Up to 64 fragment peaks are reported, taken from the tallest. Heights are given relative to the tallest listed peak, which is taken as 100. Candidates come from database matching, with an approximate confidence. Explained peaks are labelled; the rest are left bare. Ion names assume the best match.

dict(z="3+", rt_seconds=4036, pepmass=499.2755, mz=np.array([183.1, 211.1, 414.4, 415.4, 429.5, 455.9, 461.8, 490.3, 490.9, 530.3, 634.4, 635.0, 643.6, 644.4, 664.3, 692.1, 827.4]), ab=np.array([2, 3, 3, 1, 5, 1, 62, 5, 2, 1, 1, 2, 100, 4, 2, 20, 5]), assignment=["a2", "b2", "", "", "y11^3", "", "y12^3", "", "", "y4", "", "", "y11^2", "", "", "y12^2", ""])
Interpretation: IPPTEEIADRINK (90%)
Elemental formula: C65H110N18O22
Bond coverage: 3 of 12
Measured neutral mass: 1494.805 Da
Order taken from the database: P3-D9, R10-K13

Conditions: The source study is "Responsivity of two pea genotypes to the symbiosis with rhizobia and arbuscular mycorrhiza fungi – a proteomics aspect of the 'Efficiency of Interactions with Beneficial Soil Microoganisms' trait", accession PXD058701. Origin (species): Lathyrus oleraceus. Roots ground frozen, phenol extraction with methanol/ammonium acetate precipitation, TCEP/iodoacetamide, trypsin digestion, C18 stage-tip cleanup; label-free nanoLC (PepMap C18) DDA on LTQ-Orbitrap XL. Protease for the digest: trypsin. Peptides were fragmented with CID. Fragment masses are of low resolution, good to about 0.5 m/z.